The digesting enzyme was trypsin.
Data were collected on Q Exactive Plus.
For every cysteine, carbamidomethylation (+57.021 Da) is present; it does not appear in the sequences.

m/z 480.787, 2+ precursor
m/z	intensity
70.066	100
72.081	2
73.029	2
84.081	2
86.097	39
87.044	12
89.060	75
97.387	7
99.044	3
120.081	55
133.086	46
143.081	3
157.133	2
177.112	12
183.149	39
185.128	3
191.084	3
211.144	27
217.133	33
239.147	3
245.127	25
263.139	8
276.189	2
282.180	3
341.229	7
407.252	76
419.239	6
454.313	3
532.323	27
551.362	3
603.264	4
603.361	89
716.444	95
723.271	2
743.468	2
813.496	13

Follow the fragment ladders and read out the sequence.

The precursor ion (m/z 480.787, charge 2+) has a neutral mass of 959.559 Da.

The y series goes from the C-terminus, and its starting value is water plus a proton (19.018):
y2 263.139: +244.121 = tentatively F + P, or L/I + M, order unknown
y3 419.239: +156.100 = R
y4 532.323: +113.084 = L/I
y5 603.361: +71.038 = A
y6 716.444: +113.083 = L/I
y7 813.496: +97.052 = P
MH+ exceeds the last y ion by 147.07, corresponding to F

Result: FPLALR{244.121}, incomplete where a mass is shown. Mass does not tell L from I, so L stands for either.

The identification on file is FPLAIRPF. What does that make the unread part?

Gap 244.121 -> PF (244.121)
Whole peptide: calculated 959.559 Da, measured 959.559.

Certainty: 0.99
What each peak is: 70.066 is immonium P, 716.444 is y6, 603.361 is y5, 407.252 is y7++, 120.081 is immonium F, 86.097 is immonium L/I, 183.149 is int(PL-CO), 217.133 is a2, 211.144 is int(PL), 532.323 is y4, 245.127 is b2, 813.496 is y7, 263.139 is y2, 341.229 is int(AIR), 419.239 is y3, 454.313 is int(LAIR), 282.180 is int(PLA), 551.362 is int(PLAIR), 185.128 is int(LA), 157.133 is int(LA-CO)